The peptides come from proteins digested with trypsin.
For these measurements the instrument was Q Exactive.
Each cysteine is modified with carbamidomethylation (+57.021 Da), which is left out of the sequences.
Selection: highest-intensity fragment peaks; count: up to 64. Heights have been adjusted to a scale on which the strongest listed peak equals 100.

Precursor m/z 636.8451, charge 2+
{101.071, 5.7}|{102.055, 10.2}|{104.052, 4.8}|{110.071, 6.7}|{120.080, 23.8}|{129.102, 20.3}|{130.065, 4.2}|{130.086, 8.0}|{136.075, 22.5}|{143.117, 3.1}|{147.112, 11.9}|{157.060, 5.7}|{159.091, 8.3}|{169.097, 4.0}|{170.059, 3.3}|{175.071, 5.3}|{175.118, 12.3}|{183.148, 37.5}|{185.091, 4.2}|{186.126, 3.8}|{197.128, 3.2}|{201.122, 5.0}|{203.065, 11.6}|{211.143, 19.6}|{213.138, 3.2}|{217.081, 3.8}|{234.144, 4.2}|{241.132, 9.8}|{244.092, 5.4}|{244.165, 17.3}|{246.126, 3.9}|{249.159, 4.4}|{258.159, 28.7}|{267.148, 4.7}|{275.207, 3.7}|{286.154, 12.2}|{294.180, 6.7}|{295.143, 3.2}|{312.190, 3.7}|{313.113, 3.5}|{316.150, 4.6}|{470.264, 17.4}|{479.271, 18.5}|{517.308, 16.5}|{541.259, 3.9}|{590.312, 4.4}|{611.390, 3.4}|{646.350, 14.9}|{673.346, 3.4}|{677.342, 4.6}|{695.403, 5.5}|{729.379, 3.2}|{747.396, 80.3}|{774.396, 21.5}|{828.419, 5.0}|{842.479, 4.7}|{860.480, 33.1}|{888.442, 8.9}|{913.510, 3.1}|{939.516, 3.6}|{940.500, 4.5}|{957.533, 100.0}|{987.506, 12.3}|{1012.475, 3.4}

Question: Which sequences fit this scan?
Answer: {"SDIPLTETQLR": "99%"}

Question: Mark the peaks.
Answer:
175.12: y1 +R
517.31: y4 +TQL
646.35: y5 +E
747.40: y6 +T
860.48: y7 +L
957.53: y8 +P
479.27: y8^2
203.07: b2 +SD
316.15: b3 +I
939.52: y8-H2O
940.50: y8-NH3
470.26: y8-H2O^2
175.07: a2
183.15: int(IP-CO)
211.14: int(IP)
294.18: int(PLT-H2O)
312.19: int(PLT)
101.07: immonium Q
102.06: immonium E

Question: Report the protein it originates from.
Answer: Ubiquitin domain-containing protein 1,Ubiquitin domain-containing protein 2 (MEDL_60501, A0A8S3V4E0), residues 40 to 50.

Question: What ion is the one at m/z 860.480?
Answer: The signal at m/z 860.480 corresponds to y7, namely the last 7 residues (LTETQLR), charge 1+.

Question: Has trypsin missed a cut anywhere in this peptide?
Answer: Count: 0.